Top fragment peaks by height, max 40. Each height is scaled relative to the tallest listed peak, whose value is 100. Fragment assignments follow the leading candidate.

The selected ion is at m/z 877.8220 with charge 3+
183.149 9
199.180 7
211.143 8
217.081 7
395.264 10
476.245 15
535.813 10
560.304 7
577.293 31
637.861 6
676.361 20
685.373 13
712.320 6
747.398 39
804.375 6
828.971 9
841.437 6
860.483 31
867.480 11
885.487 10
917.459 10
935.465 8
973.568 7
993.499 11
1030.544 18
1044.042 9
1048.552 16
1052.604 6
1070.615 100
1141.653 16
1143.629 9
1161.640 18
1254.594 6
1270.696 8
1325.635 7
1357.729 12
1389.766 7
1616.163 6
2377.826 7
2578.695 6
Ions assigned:
476.245,y5
577.293,y6 +T
676.361,y7 +V
747.398,y8 +A
860.483,y9 +I
973.568,y10 +I
1070.615,y11 +P
535.813,y11^2
1141.653,y12 +A
1270.696,y13 +E
1357.729,y14 +S
685.373,b6
885.487,b8 +LS
1048.552,b9 +Y
1161.640,b10 +L
1052.604,y11-18
867.480,b8-18
1030.544,b9-18
1143.629,b10-18
199.180,a2
183.149,int(PI-28)
211.143,int(PI)
217.081,int(SE)
395.264,int(APII)
Sequence: ILTEVELSYLISEAPIIAVTGTNGK (prob. 0.99)
Mods: none
Calculated mass: 2630.4418 Da
Share of listed intensity explained: 78%
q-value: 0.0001
Measured neutral mass: 2630.444 Da

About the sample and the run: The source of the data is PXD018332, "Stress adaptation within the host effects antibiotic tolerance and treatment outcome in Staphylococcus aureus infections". Organism: Staphylococcus aureus. Conditions of this sample: extract: insoluble protein fraction, trypsin digest. Protease used: trypsin. Measured on Q Exactive.